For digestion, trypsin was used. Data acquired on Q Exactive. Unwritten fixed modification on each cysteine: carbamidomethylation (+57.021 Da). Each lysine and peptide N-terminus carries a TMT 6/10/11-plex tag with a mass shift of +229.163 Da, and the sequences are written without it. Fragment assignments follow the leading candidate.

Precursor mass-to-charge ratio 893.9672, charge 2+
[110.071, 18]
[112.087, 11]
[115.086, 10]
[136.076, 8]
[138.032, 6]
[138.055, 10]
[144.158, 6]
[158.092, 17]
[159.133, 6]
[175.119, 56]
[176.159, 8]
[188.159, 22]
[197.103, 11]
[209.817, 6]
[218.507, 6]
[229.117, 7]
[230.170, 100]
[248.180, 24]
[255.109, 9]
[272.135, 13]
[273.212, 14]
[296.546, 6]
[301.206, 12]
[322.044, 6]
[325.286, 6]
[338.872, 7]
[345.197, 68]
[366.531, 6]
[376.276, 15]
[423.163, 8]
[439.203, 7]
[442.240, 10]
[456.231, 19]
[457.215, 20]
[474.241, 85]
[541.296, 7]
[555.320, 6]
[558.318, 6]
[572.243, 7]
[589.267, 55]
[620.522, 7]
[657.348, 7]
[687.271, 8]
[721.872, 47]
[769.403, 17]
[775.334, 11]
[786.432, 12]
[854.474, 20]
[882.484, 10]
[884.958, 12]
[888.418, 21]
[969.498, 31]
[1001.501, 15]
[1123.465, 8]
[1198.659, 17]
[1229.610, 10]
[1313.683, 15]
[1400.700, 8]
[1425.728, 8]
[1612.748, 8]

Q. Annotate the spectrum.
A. 175.119 [y1] | 474.241 [y4] | 589.267 [y5] | 775.334 [y7] | 888.418 [y8] | 1001.501 [y9] | 1229.610 [y11] | 721.872 [y13(2+)] | 345.197 [b1] | 558.318 [b3] | 786.432 [b5] | 1198.659 [b9] | 1313.683 [b10] | 657.348 [b10(2+)] | 158.092 [y1-NH3] | 272.135 [y2-NH3] | 456.231 [y4-H2O] | 457.215 [y4-NH3] | 572.243 [y5-NH3] | 687.271 [y6-NH3] | 541.296 [b3-NH3] | 769.403 [b5-NH3] | 882.484 [b6-NH3] | 884.958 [precursor-H2O(2+)] | 229.117 [int VE] | 442.240 [int GRVE] | 112.087 [imm(R-NH3)] | 230.170 [tag ion]

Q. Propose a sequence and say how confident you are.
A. N[Deamidated]GRVEIIAN[Deamidated]DQGNR
Estimated confidence: 99%

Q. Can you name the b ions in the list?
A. b1, b3, b5, b9 and b10.

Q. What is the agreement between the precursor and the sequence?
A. Computed m/z 893.9659, giving +1.5 ppm error.

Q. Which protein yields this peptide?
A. Endoplasmic reticulum chaperone BiP (HSPA5, P11021), residues 47 to 60.